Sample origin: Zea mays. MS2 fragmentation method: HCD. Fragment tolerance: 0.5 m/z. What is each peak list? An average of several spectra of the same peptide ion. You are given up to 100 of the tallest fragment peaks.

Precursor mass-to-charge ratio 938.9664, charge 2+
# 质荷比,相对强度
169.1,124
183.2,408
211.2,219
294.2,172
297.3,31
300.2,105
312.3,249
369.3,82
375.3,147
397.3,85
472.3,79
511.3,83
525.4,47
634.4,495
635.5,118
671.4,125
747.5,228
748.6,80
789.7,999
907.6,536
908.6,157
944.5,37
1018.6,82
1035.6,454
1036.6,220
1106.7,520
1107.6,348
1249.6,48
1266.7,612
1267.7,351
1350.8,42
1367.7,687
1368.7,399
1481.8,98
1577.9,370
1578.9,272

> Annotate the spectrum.
375.3 y3, 634.4 y6, 747.5 y7, 907.6 y8, 1035.6 y9, 1106.7 y10, 1266.7 y11, 1367.7 y12, 1577.9 y14, 789.7 y14^2, 300.2 b3, 397.3 b4, 1018.6 y9-NH3, 1249.6 y11-NH3, 1350.8 y12-NH3, 211.2 b2-H2O, 369.3 a4, 635.5 y6 M+1, 748.6 y7 M+1, 908.6 y8 M+1, 1036.6 y9 M+1, 1107.6 y10 M+1, 1267.7 y11 M+1, 1368.7 y12 M+1, 1578.9 y14 M+1

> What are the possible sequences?
DLAPLTC[+57.0215]AQC[+57.0215]LSTALSR
Estimated confidence: 99%

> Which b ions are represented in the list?
b3 and b4.

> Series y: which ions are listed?
y3, y6, y7, y8, y9, y10, y11, y12 and y14.

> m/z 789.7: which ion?
m/z 789.7 is due to y14^2, that is, the last 14 residues (PLTCAQCLSTALSR), charge 2+.